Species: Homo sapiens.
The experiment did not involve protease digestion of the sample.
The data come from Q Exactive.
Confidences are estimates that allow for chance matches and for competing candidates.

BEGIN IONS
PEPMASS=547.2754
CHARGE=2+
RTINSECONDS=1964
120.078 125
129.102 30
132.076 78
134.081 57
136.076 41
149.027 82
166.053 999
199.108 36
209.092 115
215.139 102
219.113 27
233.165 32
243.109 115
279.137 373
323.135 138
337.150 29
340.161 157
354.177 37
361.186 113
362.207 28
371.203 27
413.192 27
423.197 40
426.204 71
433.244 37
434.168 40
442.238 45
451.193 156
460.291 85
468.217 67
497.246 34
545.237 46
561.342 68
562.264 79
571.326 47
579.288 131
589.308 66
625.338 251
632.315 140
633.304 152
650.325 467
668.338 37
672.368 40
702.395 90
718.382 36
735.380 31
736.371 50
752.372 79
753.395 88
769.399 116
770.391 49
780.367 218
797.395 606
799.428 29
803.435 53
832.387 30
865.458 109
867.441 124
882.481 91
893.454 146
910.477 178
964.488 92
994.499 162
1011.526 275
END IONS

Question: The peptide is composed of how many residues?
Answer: 9 residues in total.

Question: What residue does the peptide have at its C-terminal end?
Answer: Methionine (M).

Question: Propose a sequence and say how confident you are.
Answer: EPNQKAFLM[Oxidation] (secure)

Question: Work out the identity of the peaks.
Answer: 166.053 is y1, 797.395 is b7-H2O, 650.325 is b6-H2O, 279.137 is y2, 625.338 is y5, 910.477 is b8-H2O, 340.161 is PNQ internal, 451.193 is b4-H2O, 323.135 is b3-H2O, 579.288 is b5-H2O, 120.078 is imm. F, 867.441 is y7, 209.092 is b2-H2O, 243.109 is NQ internal, 215.139 is y2-CH4SO, 964.488 is y8, 753.395 is y6, 460.291 is KAFL internal, 426.204 is y3, 561.342 is y5-CH4SO, 736.371 is y6-NH3, 442.238 is NQKA internal, 668.338 is b6, 433.244 is y4-CH4SO, 199.108 is a2, 497.246 is y4, 362.207 is y3-CH4SO, 219.113 is AF internal, 371.203 is NQK internal

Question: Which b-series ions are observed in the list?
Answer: b6.

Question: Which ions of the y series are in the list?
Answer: y1, y2, y3, y4, y5, y6, y7 and y8.

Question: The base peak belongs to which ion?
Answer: For m/z 166.053, the assignment is y1: the last residue (M), charge 1+.